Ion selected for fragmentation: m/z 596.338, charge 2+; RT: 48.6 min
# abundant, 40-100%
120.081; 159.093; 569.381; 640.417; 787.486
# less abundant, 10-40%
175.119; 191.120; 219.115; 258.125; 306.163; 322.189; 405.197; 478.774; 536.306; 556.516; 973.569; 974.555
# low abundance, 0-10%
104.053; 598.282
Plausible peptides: {"FAWFAPLLAR": "99%"}
Formula: C61H86N14O11; Matched intensity: 86%; Backbone bonds with an ion: 5 of 9; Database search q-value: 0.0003; Residues whose order the peaks leave open: F1-A2, P6-A9
Fragment matches: {"imm(F)": 120.081, "imm(W)": 159.093, "y1": 175.119, "a2": 191.120, "b2": 219.115, "AW internal": 258.125, "b3": 405.197, "y8-NH3^2": 478.774, "y5": 569.381, "y6": 640.417, "y7": 787.486, "y8": 973.569}

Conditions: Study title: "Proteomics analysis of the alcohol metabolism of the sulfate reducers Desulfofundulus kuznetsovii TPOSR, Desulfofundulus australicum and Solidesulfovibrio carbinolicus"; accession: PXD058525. The sample: material: cells; genotype: wild type; treatment: electron donor: methanol; dose: 20 mM; medium: sulfate basal medium with cobalt and vitamin B12; time: mid-exponential phase. The peptides result from digestion with trypsin. Acquisition: HCD on Orbitrap Exploris 480.